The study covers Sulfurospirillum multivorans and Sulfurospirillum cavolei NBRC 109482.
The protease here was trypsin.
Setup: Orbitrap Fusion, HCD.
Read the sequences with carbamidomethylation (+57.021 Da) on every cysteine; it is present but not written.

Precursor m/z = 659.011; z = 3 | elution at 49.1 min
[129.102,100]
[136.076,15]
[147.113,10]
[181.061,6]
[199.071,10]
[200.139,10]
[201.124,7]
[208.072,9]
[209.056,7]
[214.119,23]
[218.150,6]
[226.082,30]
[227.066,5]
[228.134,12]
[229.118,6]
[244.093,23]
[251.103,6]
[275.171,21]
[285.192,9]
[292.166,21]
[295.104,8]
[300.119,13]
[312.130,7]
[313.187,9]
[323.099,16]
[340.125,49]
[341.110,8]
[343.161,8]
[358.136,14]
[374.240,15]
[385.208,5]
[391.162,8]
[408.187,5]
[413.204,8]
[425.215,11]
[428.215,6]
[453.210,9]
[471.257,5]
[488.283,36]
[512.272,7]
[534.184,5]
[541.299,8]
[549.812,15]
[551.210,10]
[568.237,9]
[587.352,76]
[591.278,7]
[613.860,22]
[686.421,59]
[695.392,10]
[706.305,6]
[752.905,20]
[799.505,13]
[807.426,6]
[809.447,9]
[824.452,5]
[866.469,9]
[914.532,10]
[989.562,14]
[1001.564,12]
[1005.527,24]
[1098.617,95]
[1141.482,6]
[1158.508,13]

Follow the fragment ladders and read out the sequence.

The uncharged mass of the precursor at m/z 659.011 (3+) is 1974.011 Da.

Reading from the C-terminal end, the y series starts at water plus a proton (19.018):
y1 147.113: +128.095 = K
y2 218.150: +71.037 = A
y3 275.171: +57.021 = G
y4 374.240: +99.069 = V
y5 488.283: +114.043 = N
y6 587.352: +99.069 = V
y7 686.421: +99.069 = V
y8 799.505: +113.084 = L/I
y9 914.532: +115.027 = D
y10 1001.564: +87.032 = S
y11 1098.617: +97.053 = P
Last y ion to MH+: 876.40 = an unread stretch

We read the b series from the N-terminus, starting from a proton (1.007):
b2 244.093: +243.086 = possibly D + Q, or E + N, or G + W (order not shown)
b3 358.136: +114.043 = N

Across the two ladders, b 358.136 to the complement of y 1098.617: 519.27 = an unread stretch

What the steps support is {243.086}N{519.27}PSDLVVNVGAK; they leave the rest open. I and L are not distinguished.

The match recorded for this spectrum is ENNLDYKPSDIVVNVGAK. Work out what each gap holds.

EN accounts for the 243.086 gap (calc. 243.086).
LDYK accounts for the 519.27 gap (calc. 519.269).
Total: 1974.006 Da calculated, 1974.011 Da from the precursor.

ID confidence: firm
Interpreted peaks: {"129.102": "y1-H2O", "136.076": "imm(Y)", "147.113": "y1", "200.139": "y2-H2O", "201.124": "y2-NH3", "214.119": "int VN", "218.150": "y2", "226.082": "b2-H2O", "227.066": "b2-NH3", "228.134": "int NL", "229.118": "int LD", "244.093": "b2", "275.171": "y3", "292.166": "int YK", "300.119": "int PSD", "313.187": "int KPS", "340.125": "b3-H2O", "341.110": "b3-NH3", "343.161": "int NLD", "358.136": "b3", "374.240": "y4", "413.204": "int PSDI", "428.215": "int KPSD", "453.210": "b4-H2O", "471.257": "y5-NH3", "488.283": "y5", "512.272": "int PSDIV", "541.299": "y11-NH3²⁺", "549.812": "y11²⁺", "568.237": "b5-H2O", "587.352": "y6", "613.860": "y12²⁺", "686.421": "y7", "695.392": "y13²⁺", "752.905": "y14²⁺", "799.505": "y8", "809.447": "y15²⁺", "866.469": "y16²⁺", "914.532": "y9", "1001.564": "y10", "1098.617": "y11", "1158.508": "b10-H2O"}